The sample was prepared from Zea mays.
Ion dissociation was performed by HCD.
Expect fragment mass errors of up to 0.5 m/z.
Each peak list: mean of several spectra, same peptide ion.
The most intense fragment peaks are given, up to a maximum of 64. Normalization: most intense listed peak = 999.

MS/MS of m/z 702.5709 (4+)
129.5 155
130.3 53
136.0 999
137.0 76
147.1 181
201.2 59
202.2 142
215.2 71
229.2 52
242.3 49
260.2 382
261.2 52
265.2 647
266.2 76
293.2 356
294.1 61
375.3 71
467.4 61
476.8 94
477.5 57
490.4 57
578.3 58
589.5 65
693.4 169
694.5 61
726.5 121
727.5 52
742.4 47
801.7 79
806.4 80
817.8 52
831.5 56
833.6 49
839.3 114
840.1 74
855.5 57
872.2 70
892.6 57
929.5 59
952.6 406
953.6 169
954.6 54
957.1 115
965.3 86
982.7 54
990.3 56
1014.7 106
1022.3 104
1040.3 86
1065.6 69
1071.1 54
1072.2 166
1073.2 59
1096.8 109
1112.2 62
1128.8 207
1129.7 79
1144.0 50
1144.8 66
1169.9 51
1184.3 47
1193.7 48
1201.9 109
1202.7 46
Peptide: YELDDENWRPNYM[Oxidation]LPEHVDDLK
Estimated probability: 0.80
Competing matches: YELDDENW[Oxidation]RPNYMLPEHVDDLK (prob. 0.20)
Labelled peaks for the leading candidate:
immonium Y 136.0
a2+ 265.2
y8+ 952.6
y2+ 260.2
b2+ 293.2
y1+ 147.1
y8+ iso1 953.6
y6+ 726.5
y20+++ 839.3
y19++ 1201.9
y16++ 1022.3
y8++ 476.8
y15++ 965.3
y3+ 375.3
y9+ 1065.6
y5+ 589.5
y4+ 490.4
y7+ 855.5
y6+ iso1 727.5
y18++ 1144.0
y2-H2O+ 242.3